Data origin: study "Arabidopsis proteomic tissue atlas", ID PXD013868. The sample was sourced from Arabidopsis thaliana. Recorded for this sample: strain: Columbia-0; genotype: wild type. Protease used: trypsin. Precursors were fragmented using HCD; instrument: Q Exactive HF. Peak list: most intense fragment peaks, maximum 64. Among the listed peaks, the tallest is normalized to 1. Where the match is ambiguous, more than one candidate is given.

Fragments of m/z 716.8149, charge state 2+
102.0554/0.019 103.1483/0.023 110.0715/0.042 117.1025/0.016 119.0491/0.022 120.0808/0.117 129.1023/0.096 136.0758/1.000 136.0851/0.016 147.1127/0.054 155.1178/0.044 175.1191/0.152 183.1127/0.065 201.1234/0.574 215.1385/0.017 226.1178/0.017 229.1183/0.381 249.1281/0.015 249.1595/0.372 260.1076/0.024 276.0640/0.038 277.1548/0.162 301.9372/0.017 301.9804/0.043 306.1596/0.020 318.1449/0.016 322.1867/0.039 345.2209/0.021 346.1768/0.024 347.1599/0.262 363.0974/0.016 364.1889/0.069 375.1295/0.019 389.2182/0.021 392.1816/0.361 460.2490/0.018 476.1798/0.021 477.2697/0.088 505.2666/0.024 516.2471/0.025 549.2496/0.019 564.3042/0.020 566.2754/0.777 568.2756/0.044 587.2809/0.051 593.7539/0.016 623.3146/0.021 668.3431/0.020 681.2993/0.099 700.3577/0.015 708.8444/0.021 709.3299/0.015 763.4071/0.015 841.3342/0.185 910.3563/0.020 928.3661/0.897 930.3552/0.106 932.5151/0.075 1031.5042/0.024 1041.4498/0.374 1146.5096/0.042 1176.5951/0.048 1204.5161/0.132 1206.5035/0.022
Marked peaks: immonium Y (136.0758) | y1 (175.1191) | a2 (201.1234) | b2 (229.1183) | LY-CO internal (249.1595) | C[Carbamidomethyl]D internal (276.0640) | LY internal (277.1548) | y2 (306.1596) | SC[Carbamidomethyl]D internal (363.0974) | a3 (364.1889) | b3 (392.1816) | LSC[Carbamidomethyl]D internal (476.1798) | a4 (477.2697) | b4 (505.2666) | y4-NH3 (549.2496) | y4 (566.2754) | y9-H2O++ (593.7539) | y5 (681.2993) | y6 (841.3342) | y7-H2O (910.3563) | y7 (928.3661) | y8 (1041.4498) | y9 (1204.5161)
Putative IDs: {"N[Deamidated]LYLSC[Carbamidomethyl]DPYMR": "confident, 98%"}
Mods: deamidation on N1 and carbamidomethylation on C6 | Molecular formula: C62H93N15O20S2 | Bonds covered: 8 of 10 | Observed mass: 1431.615 Da